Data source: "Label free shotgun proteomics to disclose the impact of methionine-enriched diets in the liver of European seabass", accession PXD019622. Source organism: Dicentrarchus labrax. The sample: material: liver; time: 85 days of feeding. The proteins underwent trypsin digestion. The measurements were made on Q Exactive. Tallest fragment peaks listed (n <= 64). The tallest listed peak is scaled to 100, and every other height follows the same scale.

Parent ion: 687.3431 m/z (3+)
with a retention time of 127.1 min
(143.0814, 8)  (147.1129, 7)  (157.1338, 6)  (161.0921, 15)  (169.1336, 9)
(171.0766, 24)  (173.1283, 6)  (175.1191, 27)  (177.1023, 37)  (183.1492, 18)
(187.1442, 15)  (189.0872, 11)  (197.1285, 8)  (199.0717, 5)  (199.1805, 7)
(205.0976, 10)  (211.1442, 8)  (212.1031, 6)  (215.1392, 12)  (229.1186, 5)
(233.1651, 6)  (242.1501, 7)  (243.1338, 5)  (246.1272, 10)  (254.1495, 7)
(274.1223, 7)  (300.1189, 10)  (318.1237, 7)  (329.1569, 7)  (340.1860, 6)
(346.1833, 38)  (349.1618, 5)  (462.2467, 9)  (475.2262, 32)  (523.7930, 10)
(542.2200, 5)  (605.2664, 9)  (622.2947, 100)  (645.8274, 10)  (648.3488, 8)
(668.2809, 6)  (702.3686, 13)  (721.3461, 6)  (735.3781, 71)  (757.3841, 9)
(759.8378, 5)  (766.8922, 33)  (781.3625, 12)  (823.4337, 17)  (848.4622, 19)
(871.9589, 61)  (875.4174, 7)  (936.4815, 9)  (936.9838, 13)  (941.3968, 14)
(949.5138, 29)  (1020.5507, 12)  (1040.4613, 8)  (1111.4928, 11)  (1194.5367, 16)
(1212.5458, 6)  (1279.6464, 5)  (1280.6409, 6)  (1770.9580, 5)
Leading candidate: GFDPNHLC[Carbamidomethyl]VATLLFEGNR (good, 90%)
Chemical formula: C91H138N26O27S
Precursor mass error: +6.3 ppm
Matched intensity: 59%
Bond coverage: 12 of 17
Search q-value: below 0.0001
Species: Dicentrarchus labrax
Neutral mass: 2059.007 Da
Peak labels:
(143.0814, 8) [unknown]  (147.1129, 7) [unknown]  (157.1338, 6) [unknown]  (161.0921, 15) [unknown]  (169.1336, 9) [unknown]
(171.0766, 24) [unknown]  (173.1283, 6) [unknown]  (175.1191, 27) [y1]  (177.1023, 37) [a2]  (183.1492, 18) [unknown]
(187.1442, 15) [internal TL-CO]  (189.0872, 11) [unknown]  (197.1285, 8) [internal TL-H2O]  (199.0717, 5) [unknown]  (199.1805, 7) [unknown]
(205.0976, 10) [b2]  (211.1442, 8) [unknown]  (212.1031, 6) [internal PN]  (215.1392, 12) [internal TL]  (229.1186, 5) [unknown]
(233.1651, 6) [unknown]  (242.1501, 7) [unknown]  (243.1338, 5) [unknown]  (246.1272, 10) [internal LC[Carbamidomethyl]-CO]  (254.1495, 7) [unknown]
(274.1223, 7) [internal LC[Carbamidomethyl]]  (300.1189, 10) [unknown]  (318.1237, 7) [unknown]  (329.1569, 7) [y3-NH3]  (340.1860, 6) [unknown]
(346.1833, 38) [y3]  (349.1618, 5) [internal PNH]  (462.2467, 9) [internal PNHL]  (475.2262, 32) [y4]  (523.7930, 10) [unknown]
(542.2200, 5) [unknown]  (605.2664, 9) [y5-NH3]  (622.2947, 100) [y5]  (645.8274, 10) [unknown]  (648.3488, 8) [unknown]
(668.2809, 6) [b6]  (702.3686, 13) [unknown]  (721.3461, 6) [internal PNHLC[Carbamidomethyl]V]  (735.3781, 71) [y6]  (757.3841, 9) [unknown]
(759.8378, 5) [unknown]  (766.8922, 33) [unknown]  (781.3625, 12) [b7]  (823.4337, 17) [unknown]  (848.4622, 19) [y7]
(871.9589, 61) [unknown]  (875.4174, 7) [unknown]  (936.4815, 9) [unknown]  (936.9838, 13) [unknown]  (941.3968, 14) [b8]
(949.5138, 29) [y8]  (1020.5507, 12) [y9]  (1040.4613, 8) [b9]  (1111.4928, 11) [b10]  (1194.5367, 16) [b11-H2O]
(1212.5458, 6) [b11]  (1279.6464, 5) [y11]  (1280.6409, 6) [y11 isotope]  (1770.9580, 5) [unknown]